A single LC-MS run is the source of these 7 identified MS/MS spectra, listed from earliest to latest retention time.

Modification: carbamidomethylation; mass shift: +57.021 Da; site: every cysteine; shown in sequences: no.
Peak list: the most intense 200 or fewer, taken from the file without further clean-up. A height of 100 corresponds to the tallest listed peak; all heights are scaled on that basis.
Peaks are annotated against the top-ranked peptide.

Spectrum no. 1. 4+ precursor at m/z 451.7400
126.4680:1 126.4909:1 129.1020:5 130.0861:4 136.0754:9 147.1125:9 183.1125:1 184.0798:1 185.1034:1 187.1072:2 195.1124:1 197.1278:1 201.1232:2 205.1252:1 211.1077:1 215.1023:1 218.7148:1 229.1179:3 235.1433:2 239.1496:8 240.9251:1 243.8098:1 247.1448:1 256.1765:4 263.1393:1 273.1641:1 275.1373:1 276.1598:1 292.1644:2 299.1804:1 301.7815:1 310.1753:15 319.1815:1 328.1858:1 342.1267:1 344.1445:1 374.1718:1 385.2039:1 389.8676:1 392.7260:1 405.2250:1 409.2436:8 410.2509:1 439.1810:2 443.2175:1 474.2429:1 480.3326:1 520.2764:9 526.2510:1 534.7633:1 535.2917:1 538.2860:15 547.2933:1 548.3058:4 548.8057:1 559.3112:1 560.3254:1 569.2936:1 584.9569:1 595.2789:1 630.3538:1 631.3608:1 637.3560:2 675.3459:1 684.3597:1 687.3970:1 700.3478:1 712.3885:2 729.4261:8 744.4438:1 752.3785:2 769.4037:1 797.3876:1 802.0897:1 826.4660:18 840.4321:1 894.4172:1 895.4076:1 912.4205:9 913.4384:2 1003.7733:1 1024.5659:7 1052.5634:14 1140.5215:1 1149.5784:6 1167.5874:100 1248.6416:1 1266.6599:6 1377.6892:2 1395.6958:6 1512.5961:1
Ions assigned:
m/z 129.1020: y1-H2O
m/z 130.0861: y1-NH3
m/z 136.0754: imm(Y)
m/z 147.1125: y1
m/z 187.1072: int. DV-CO
m/z 195.1124: int. PP
m/z 201.1232: int. VE-CO
m/z 205.1252: y3²⁺
m/z 211.1077: int. VE-H2O
m/z 215.1023: int. DV
m/z 229.1179: int. VE
m/z 235.1433: int. VY-CO
m/z 239.1496: b2-NH3
m/z 243.8098: b6³⁺
m/z 256.1765: b2
m/z 263.1393: int. VY
m/z 276.1598: b7³⁺
m/z 292.1644: y2-H2O
m/z 310.1753: y2
m/z 319.1815: y5²⁺
m/z 328.1858: int. VEV
m/z 342.1267: int. PED
m/z 344.1445: int. EDV
m/z 389.8676: b10³⁺
m/z 405.2250: b7-NH3²⁺
m/z 409.2436: y3
m/z 410.2509: y3+i
m/z 439.1810: int. PPED
m/z 474.2429: int. RPGY
m/z 520.2764: y4-H2O
m/z 538.2860: y4
m/z 637.3560: y5
m/z 712.3885: b6-NH3
m/z 752.3785: y6
m/z 826.4660: b7
m/z 1024.5659: a9
m/z 1052.5634: b9
m/z 1149.5784: b10-H2O
m/z 1167.5874: b10
m/z 1248.6416: b11-H2O
m/z 1266.6599: b11
m/z 1377.6892: b12-H2O
m/z 1395.6958: b12
First choice: VRPGYRPPEDVEVYK, 0.99
Explained intensity: 87%
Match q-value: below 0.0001
Protein's organism: Sordaria macrospora

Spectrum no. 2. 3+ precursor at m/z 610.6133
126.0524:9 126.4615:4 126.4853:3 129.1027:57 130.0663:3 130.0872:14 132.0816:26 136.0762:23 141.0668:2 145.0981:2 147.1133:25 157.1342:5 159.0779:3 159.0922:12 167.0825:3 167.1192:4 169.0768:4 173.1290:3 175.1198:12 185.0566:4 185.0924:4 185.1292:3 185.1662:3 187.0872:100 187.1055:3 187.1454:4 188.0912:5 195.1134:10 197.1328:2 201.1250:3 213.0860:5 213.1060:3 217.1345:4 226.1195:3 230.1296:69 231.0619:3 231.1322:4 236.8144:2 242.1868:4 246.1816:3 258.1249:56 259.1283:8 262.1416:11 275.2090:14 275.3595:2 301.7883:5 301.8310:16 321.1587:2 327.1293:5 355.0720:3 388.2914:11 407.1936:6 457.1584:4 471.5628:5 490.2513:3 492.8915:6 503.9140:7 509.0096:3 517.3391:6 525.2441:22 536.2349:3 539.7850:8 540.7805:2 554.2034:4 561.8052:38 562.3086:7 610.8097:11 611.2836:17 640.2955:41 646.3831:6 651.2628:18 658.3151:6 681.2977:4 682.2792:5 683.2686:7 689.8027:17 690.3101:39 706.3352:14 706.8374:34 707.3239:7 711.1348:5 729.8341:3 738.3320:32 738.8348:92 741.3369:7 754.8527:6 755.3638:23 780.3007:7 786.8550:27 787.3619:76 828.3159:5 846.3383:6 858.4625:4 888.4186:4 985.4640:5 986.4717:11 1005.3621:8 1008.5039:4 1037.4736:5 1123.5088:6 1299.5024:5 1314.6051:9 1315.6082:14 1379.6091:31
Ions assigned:
m/z 129.1027: y1-H2O
m/z 130.0872: y1-NH3
m/z 147.1133: y1
m/z 159.0922: imm(W)
m/z 230.1296: a2
m/z 231.1322: a2+i
m/z 258.1249: b2
m/z 259.1283: b2+i
m/z 275.2090: y2
m/z 388.2914: y3
m/z 407.1936: int. PPPD
m/z 457.1584: int. PDED
m/z 517.3391: y4
m/z 536.2349: int. PPPDE
m/z 646.3831: y5
m/z 651.2628: int. PPPDED
m/z 681.2977: y11-NH3²⁺
m/z 689.8027: y11²⁺
m/z 706.3352: y12-CH4SO²⁺
m/z 729.8341: y12-NH3²⁺
m/z 738.3320: y12²⁺
m/z 786.8550: y13²⁺
m/z 858.4625: y7-CH4SO
m/z 1037.4736: y8
m/z 1314.6051: y11-CH4SO
m/z 1315.6082: y11-CH4SO+i
First choice: AWPPPDEDEM(ox)EELKK, 0.99
Explained intensity: 33%
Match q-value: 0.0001
Protein's organism: Sordaria macrospora
Probably co-isolated: SPDNPNGYPFTPACHR, charge 3, m/z 610.61; its peaks: y1 175.1198, b2 185.0924, y5 640.2955, b7 682.2792, y7 888.4186, y8 985.4640

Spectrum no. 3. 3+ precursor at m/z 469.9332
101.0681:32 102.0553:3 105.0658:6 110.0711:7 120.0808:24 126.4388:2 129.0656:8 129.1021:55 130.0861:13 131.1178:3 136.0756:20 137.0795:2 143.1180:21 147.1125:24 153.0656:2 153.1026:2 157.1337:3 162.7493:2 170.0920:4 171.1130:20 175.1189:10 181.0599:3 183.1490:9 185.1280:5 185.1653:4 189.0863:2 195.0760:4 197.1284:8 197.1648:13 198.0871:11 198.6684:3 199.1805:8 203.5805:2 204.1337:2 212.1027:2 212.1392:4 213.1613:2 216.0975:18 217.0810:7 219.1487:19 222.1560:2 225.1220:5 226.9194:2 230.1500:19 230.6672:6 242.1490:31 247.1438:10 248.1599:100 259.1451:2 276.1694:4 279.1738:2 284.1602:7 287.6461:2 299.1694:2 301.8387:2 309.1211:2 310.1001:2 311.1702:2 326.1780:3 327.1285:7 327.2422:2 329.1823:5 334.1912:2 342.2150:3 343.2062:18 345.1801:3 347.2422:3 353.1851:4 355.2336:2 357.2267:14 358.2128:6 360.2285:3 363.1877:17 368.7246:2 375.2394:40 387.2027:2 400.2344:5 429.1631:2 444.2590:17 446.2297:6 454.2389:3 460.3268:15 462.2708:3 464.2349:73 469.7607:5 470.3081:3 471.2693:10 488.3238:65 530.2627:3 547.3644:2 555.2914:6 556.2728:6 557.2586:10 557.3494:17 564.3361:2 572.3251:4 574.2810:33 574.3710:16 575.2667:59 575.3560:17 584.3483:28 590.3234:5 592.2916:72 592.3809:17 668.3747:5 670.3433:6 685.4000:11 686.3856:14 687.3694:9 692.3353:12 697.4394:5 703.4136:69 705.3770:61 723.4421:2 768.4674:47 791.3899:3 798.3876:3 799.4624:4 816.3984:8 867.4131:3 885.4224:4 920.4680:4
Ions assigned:
m/z 120.0808: imm(F)
m/z 129.1021: y1-H2O
m/z 130.0861: y1-NH3
m/z 147.1125: y1
m/z 185.1653: int. VI-CO
m/z 189.0863: int. TD-CO
m/z 198.0871: int. SQ-H2O
m/z 213.1613: int. VI
m/z 216.0975: int. SQ
m/z 217.0810: int. TD
m/z 219.1487: int. FV-CO
m/z 230.1500: y2-H2O
m/z 242.1490: int. QL
m/z 247.1438: int. FV
m/z 248.1599: y2
m/z 259.1451: b2-NH3
m/z 276.1694: b2
m/z 279.1738: b5-H2O²⁺
m/z 287.6461: y5-H2O²⁺
m/z 311.1702: int. ISQ-H2O
m/z 329.1823: int. ISQ
m/z 343.2062: b6-H2O²⁺
m/z 345.1801: y3-H2O
m/z 347.2422: a3
m/z 357.2267: b3-H2O
m/z 358.2128: b3-NH3
m/z 360.2285: int. FVI
m/z 363.1877: y3
m/z 375.2394: b3
m/z 400.2344: b7-NH3²⁺
m/z 460.3268: a4
m/z 464.2349: y4
m/z 488.3238: b4
m/z 557.3494: b5-H2O
m/z 574.2810: y5-H2O
m/z 575.2667: y5-NH3
m/z 575.3560: b5
m/z 592.2916: y5
m/z 685.4000: b6-H2O
m/z 686.3856: b6-NH3
m/z 687.3694: y6-H2O
m/z 703.4136: b6
m/z 705.3770: y6
m/z 920.4680: y8
First choice: KFVISQLQTDTK, 0.99
Explained intensity: 65%
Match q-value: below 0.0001
Protein's organism: Sordaria macrospora

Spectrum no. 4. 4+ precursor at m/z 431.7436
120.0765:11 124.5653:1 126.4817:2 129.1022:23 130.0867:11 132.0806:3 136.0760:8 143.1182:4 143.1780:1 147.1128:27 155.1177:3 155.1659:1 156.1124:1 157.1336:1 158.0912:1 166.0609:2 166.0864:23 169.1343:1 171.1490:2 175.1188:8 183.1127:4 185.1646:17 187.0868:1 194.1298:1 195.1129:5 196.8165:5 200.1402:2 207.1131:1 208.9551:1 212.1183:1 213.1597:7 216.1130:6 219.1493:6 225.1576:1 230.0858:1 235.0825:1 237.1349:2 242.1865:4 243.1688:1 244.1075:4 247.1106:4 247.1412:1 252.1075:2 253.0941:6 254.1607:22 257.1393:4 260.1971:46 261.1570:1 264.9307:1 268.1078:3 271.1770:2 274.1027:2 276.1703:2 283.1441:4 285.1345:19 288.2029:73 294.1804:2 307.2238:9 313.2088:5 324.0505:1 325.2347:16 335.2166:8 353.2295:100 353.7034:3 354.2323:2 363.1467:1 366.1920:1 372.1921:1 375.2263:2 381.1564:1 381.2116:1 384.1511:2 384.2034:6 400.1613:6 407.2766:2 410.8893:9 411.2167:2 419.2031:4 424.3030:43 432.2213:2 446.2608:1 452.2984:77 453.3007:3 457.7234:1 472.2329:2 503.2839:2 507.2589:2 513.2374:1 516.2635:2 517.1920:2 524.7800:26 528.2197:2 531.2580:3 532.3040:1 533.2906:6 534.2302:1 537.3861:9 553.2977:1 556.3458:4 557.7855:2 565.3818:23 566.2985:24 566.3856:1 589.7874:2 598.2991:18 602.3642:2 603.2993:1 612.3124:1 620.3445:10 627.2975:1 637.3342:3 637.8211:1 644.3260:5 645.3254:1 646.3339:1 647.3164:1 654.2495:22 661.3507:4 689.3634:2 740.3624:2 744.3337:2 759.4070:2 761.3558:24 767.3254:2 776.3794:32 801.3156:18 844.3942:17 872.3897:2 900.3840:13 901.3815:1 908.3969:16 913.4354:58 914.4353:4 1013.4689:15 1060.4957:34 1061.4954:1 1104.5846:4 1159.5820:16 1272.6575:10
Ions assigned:
m/z 129.1022: y1-H2O
m/z 130.0867: y1-NH3
m/z 147.1128: y1
m/z 185.1646: int. VL-CO
m/z 213.1597: int. VL
m/z 237.1349: b2-NH3
m/z 242.1865: y2-H2O
m/z 243.1688: y2-NH3
m/z 253.0941: int. HD
m/z 254.1607: b2
m/z 257.1393: int. FH-CO
m/z 260.1971: y2
m/z 274.1027: int. SAD
m/z 285.1345: int. FH
m/z 325.2347: a3
m/z 335.2166: b3-H2O
m/z 353.2295: b3
m/z 354.2323: b3+i
m/z 375.2263: y3
m/z 384.2034: int. VFH
m/z 400.1613: int. FHD
m/z 424.3030: a4
m/z 446.2608: y4
m/z 452.2984: b4
m/z 453.3007: b4+i
m/z 516.2635: y5-NH3
m/z 528.2197: int. FHDQ
m/z 532.3040: b9²⁺
m/z 533.2906: y5
m/z 537.3861: a5
m/z 565.3818: b5
m/z 566.3856: b5+i
m/z 644.3260: y6-NH3
m/z 645.3254: y6-NH3+i
m/z 661.3507: y6
m/z 776.3794: y7
m/z 913.4354: y8
m/z 914.4353: y8+i
m/z 1060.4957: y9
m/z 1061.4954: y9+i
m/z 1159.5820: y10
m/z 1272.6575: y11
First choice: RPVVLVFHDQSADLK, 0.99
Explained intensity: 57%
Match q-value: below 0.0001
Protein's organism: Sordaria macrospora

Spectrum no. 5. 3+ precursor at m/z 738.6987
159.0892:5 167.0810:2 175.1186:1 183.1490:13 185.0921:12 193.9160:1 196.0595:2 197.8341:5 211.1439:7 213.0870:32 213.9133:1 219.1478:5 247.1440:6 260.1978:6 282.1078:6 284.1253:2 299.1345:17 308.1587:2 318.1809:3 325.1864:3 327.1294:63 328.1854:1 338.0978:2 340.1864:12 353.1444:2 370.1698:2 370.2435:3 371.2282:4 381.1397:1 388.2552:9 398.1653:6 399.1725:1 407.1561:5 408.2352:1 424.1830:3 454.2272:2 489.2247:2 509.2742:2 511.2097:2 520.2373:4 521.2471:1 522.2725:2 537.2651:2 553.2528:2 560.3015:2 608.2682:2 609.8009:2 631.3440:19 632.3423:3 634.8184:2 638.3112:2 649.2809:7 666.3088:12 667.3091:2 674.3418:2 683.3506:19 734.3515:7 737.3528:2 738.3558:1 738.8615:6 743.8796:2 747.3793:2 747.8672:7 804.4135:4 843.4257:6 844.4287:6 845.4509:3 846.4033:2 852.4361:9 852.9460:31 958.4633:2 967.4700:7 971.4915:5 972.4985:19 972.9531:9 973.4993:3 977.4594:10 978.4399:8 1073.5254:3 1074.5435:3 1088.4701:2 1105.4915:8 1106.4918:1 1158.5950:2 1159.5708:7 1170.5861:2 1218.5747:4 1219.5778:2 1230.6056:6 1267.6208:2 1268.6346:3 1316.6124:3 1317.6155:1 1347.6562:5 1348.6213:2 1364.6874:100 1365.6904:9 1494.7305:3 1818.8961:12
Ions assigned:
m/z 167.0810: b2-H2O
m/z 185.0921: b2
m/z 260.1978: y2
m/z 284.1253: int. APD
m/z 325.1864: int. NPI
m/z 327.1294: int. PDN
m/z 340.1864: int. PIE
m/z 370.2435: y3-H2O
m/z 371.2282: y3-NH3
m/z 388.2552: y3
m/z 398.1653: int. APDN
m/z 399.1725: int. APDN+i
m/z 408.2352: int. PPGR
m/z 424.1830: int. PDNP
m/z 454.2272: int. NPIE
m/z 511.2097: b5
m/z 537.2651: int. PDNPI
m/z 560.3015: y5
m/z 608.2682: b6
m/z 631.3440: y6
m/z 632.3423: y6+i
m/z 666.3088: int. PDNPIE
m/z 667.3091: int. PDNPIE+i
m/z 674.3418: y13-NH3²⁺
m/z 747.3793: y14²⁺
m/z 843.4257: y8
m/z 844.4287: y8+i
m/z 852.4361: y16²⁺
m/z 958.4633: y18-NH3²⁺
m/z 1170.5861: y11
m/z 1267.6208: y12
m/z 1268.6346: y12+i
m/z 1347.6562: y13-NH3
m/z 1364.6874: y13
m/z 1365.6904: y13+i
First choice: (ac)-AAPDNPIEPPGRNPDAGDQLK, 0.99
Explained intensity: 48%
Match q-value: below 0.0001
Protein's organism: Sordaria macrospora

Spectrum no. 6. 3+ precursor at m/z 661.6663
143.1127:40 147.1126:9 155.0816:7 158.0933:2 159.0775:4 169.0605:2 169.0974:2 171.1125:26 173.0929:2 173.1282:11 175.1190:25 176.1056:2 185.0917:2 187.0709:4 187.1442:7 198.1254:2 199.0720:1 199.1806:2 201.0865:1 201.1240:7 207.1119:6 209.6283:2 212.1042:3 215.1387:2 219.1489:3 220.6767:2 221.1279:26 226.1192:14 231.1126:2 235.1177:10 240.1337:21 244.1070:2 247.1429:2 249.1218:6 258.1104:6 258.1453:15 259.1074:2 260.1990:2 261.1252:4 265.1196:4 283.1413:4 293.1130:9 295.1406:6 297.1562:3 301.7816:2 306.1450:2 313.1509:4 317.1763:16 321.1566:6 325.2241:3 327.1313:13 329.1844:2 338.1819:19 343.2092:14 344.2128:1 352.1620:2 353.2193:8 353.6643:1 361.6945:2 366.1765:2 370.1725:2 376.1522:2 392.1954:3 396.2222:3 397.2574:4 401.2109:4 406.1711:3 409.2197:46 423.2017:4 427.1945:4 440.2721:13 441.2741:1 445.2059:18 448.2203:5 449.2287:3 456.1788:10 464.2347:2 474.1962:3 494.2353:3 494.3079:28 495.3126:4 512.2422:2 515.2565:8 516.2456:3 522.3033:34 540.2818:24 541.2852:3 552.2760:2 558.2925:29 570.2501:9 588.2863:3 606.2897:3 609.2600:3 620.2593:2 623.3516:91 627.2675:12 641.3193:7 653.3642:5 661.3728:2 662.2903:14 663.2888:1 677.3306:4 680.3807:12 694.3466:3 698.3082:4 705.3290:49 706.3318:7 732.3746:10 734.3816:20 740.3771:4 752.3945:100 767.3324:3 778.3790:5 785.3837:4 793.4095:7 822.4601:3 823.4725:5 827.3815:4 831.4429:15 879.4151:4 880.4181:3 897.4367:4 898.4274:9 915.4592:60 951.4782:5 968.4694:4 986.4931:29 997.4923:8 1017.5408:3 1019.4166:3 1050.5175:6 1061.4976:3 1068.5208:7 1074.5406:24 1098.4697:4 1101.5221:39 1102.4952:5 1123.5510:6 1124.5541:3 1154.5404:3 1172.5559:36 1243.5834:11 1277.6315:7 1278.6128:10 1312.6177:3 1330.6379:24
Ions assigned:
m/z 155.0816: int. GP
m/z 158.0933: y1-NH3
m/z 159.0775: int. SA
m/z 171.1125: b2
m/z 173.1282: int. SI-CO
m/z 175.1190: y1
m/z 187.0709: int. AD
m/z 187.1442: int. TL-CO
m/z 198.1254: int. PQ-CO
m/z 201.1240: int. SI
m/z 215.1387: int. TL
m/z 226.1192: int. PQ
m/z 240.1337: b3-H2O
m/z 258.1104: int. AAD
m/z 258.1453: b3
m/z 265.1196: int. YE-CO
m/z 283.1413: int. GPQ
m/z 293.1130: int. YE
m/z 295.1406: int. PQS-H2O
m/z 313.1509: int. PQS
m/z 321.1566: y2-NH3
m/z 338.1819: y2
m/z 353.2193: b4-H2O
m/z 370.1725: int. GPQS
m/z 392.1954: y3-NH3
m/z 396.2222: int. IGPQ
m/z 409.2197: y3
m/z 522.3033: y4
m/z 570.2501: int. PQSAAD
m/z 623.3516: y5
m/z 653.3642: b7
m/z 734.3816: y6-H2O
m/z 752.3945: y6
m/z 778.3790: y14²⁺
m/z 897.4367: y7-H2O
m/z 898.4274: y7-NH3
m/z 915.4592: y7
m/z 986.4931: y8
m/z 997.4923: b11
m/z 1050.5175: b12-H2O
m/z 1068.5208: b12
m/z 1101.5221: y9
m/z 1154.5404: y10-H2O
m/z 1172.5559: y10
m/z 1243.5834: y11
m/z 1312.6177: y12-H2O
m/z 1330.6379: y12
First choice: AVSIGPQSAADAYETLAYR, 0.99
Explained intensity: 54%
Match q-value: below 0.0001
Protein's organism: Sordaria macrospora

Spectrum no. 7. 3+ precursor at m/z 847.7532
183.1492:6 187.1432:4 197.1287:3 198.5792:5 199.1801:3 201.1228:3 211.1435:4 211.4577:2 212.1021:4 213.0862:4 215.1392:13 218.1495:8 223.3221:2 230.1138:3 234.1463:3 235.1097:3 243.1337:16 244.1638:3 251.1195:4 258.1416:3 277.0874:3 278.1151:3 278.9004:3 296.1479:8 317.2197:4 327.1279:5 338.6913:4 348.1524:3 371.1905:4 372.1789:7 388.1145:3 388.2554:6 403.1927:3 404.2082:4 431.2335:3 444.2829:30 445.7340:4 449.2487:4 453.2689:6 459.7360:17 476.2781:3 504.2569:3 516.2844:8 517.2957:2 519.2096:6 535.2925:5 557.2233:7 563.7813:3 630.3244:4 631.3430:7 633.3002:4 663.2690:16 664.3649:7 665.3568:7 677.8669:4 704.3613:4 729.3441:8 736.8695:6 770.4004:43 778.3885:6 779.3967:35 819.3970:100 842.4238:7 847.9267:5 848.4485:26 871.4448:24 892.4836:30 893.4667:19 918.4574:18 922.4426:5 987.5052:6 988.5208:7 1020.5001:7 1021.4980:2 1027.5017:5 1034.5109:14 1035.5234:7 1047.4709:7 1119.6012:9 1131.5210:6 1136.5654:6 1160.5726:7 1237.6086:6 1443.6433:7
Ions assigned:
m/z 201.1228: y2-NH3
m/z 215.1392: a2
m/z 218.1495: y2
m/z 243.1337: b2
m/z 317.2197: y3
m/z 348.1524: int. FEA
m/z 371.1905: int. LEQ
m/z 372.1789: b3
m/z 388.2554: y4
m/z 453.2689: int. PLLE
m/z 517.2957: y5
m/z 519.2096: b4
m/z 664.3649: y6
m/z 729.3441: b6
m/z 779.3967: y7
m/z 842.4238: b7
m/z 892.4836: y8
m/z 988.5208: y9-NH3
m/z 1119.6012: y10
First choice: IEEM(ox)PLLEQCYNLLDFEAVAK, 0.90
Explained intensity: 24%
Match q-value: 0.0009
Protein's organism: Sordaria macrospora
Probably co-isolated: MFTGIVEEIGEVTTYTPNDPLSK, charge 3, m/z 847.75; its peaks: y2 234.1463, y4 444.2829, y7 770.4004, y8 871.4448, b9 1020.5001, y9 1034.5109

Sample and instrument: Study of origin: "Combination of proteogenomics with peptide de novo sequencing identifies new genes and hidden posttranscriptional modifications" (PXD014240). Sample origin: Sordaria macrospora. Mycelium ground in liquid nitrogen, buffer extraction, ethanol precipitation, trypsin or GluC digestion; fractionated peptides on Ultimate 3000 nanoLC with Q Exactive HF, or unfractionated on Orbitrap Fusion Lumos for label-free quantification and PRM; PEAKS searches. Recorded for this sample: strain: R19027 (wild type); genotype: wild type; genome: PRJNA391581; material: mycelium; time: 7 days; medium: BMM liquid medium; method: trypsin digestion, pH 8. The protease here was trypsin.